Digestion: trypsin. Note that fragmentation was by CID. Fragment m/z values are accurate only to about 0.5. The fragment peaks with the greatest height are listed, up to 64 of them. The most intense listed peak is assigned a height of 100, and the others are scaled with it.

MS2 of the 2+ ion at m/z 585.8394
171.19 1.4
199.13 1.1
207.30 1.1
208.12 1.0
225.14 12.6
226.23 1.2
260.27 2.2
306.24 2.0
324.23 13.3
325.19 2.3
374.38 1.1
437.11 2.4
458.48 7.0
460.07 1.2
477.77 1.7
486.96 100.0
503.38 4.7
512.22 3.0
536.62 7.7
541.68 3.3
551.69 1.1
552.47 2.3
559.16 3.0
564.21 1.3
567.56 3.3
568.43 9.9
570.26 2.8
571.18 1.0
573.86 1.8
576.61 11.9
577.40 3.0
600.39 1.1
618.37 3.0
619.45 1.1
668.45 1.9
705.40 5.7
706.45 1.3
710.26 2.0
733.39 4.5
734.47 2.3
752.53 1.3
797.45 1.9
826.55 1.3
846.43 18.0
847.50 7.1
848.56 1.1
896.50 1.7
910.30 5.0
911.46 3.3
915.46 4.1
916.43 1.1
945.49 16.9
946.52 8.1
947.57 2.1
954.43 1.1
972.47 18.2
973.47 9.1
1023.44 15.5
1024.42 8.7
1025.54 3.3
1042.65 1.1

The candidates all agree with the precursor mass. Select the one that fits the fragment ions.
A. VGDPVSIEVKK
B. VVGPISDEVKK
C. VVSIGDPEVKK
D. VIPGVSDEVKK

Option B: VVGPISDEVKK.

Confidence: confident, 99%
Peak identities:
458.48 → y8 2+
486.96 → y9 2+
503.38 → y4
576.61 → precursor-H2O 2+
618.37 → y5
619.45 → y5 isotope
705.40 → y6
706.45 → y6 isotope
896.50 → b9
915.46 → y8
916.43 → y8 isotope
972.47 → y9
973.47 → y9 isotope